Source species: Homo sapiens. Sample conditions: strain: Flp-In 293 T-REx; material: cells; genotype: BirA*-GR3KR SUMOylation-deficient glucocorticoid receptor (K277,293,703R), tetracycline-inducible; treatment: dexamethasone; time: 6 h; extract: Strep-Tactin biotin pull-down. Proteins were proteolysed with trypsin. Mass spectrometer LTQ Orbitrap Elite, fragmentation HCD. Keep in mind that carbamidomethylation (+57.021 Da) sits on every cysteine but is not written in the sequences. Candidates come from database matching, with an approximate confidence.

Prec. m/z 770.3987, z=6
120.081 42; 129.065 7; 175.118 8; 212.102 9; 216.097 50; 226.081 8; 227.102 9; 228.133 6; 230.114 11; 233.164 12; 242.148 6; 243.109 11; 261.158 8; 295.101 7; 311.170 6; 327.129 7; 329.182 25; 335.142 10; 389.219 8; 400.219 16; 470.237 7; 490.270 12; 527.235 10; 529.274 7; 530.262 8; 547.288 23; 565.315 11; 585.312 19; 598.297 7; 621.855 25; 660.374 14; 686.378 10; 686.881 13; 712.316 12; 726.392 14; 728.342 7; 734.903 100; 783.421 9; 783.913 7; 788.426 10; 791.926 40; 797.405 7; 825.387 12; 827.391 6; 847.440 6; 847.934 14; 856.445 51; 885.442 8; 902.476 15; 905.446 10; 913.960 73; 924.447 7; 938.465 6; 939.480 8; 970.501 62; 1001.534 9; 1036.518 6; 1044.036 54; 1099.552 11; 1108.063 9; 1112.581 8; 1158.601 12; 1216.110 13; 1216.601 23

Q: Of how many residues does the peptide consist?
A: Length: 40 residues.

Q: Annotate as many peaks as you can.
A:
y1 +R 175.118
y5 585.312
y9++ 565.315
y10++ +L 621.855
y11++ +E 686.378
y12++ +P 734.903
y12+++ 490.270
y13++ +N 791.926
y14++ +E 856.445
y15++ +D 913.960
y16++ +I 970.501
y17++ +F 1044.036
y18++ +Q 1108.063
y19++ +T 1158.601
y20++ +D 1216.110
b2 +TN 216.097
b3 +I 329.182
b4 +A 400.219
b5 +F 547.288
b6 +L 660.374
b7 +Q 788.426
b8 +N 902.476
b9 +V 1001.534
y9-NH3 1112.581
y12-NH3++ 726.392
y13-NH3++ 783.421
y14-H2O++ 847.440
y14-NH3++ 847.934
y15-NH3++ 905.446
y18-NH3++ 1099.552
b3-H2O 311.170
b5-H2O 529.274
b5-NH3 530.262
b8-NH3 885.442
AG internal 129.065
NP internal 212.102
PE internal 227.102
NI internal 228.133
TQ internal 230.114
FL-CO internal 233.164
LQ internal 242.148
QN internal 243.109
FL internal 261.158
FLQ internal 389.219
LNNQ internal 470.237
immonium F 120.081
y11++ M+1 686.881
y20++ M+1 1216.601

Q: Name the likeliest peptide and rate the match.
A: TNIAFLQNVLNNQQFLAGTVDTQFIDENPELFQLRPAQNR, very strong